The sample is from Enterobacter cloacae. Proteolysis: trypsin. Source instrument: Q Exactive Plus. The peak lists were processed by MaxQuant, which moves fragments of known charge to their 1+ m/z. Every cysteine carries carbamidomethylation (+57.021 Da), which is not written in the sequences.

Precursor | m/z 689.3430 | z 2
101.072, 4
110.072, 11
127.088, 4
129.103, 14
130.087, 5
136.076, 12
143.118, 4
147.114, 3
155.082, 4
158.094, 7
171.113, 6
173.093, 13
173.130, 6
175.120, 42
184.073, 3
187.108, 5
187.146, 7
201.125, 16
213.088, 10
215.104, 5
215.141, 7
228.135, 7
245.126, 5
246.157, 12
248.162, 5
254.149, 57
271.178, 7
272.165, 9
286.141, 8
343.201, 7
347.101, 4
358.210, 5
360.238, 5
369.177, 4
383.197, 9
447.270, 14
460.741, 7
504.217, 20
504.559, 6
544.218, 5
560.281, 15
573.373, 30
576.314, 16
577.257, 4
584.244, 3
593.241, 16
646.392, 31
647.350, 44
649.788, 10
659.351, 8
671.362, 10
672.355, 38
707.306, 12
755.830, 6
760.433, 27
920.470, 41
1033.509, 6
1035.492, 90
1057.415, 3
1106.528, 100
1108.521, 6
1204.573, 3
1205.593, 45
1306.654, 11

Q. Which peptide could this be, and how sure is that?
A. ATVADCLAESGKR (confidence 0.99)

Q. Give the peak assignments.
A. 143.118 internal-VA-CO; 155.082 b2-H2O; 158.094 y1-NH3; 171.113 internal-VA; 173.093 b2; 173.130 internal-TV-CO; 175.120 y1; 201.125 internal-TV; 254.149 b3-H2O; 272.165 b3; 286.141 internal-VAD; 343.201 b4; 347.101 internal-ADC; 360.238 y3; 447.270 y4; 460.741 y8^2; 576.314 y5; 647.350 y6; 760.433 y7; 920.470 y8; 1035.492 y9; 1106.528 y10; 1205.593 y11; 1306.654 y12

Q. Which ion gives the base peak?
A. It is y10 at m/z 1106.528: the last 10 residues (ADCLAESGKR), charge 1+.

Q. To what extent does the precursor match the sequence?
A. Using the theoretical m/z of 689.3432, one obtains an error of -0.3 ppm.